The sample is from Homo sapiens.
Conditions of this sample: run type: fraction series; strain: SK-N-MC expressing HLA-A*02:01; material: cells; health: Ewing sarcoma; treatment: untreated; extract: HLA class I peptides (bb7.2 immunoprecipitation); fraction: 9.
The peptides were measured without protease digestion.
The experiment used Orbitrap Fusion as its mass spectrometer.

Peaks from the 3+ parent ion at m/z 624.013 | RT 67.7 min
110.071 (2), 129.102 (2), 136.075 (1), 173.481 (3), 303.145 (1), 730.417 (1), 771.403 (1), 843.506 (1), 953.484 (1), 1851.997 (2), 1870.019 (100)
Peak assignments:
m/z 303.15: y2 +HF
m/z 730.42: y6
m/z 843.51: y7 +I
m/z 771.40: b8
m/z 1870.02: precursor
m/z 110.07: H immonium
Proposed peptide: LGAKDNTAQQISKVLHF (0.90)
PTMs: none | Backbone bonds with an ion: 4 of 16 | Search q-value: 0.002 | Species: Homo sapiens | Neutral mass: 1869.017 Da | Residues the ladder does not order: L1-A8, S12-L15, H16-F17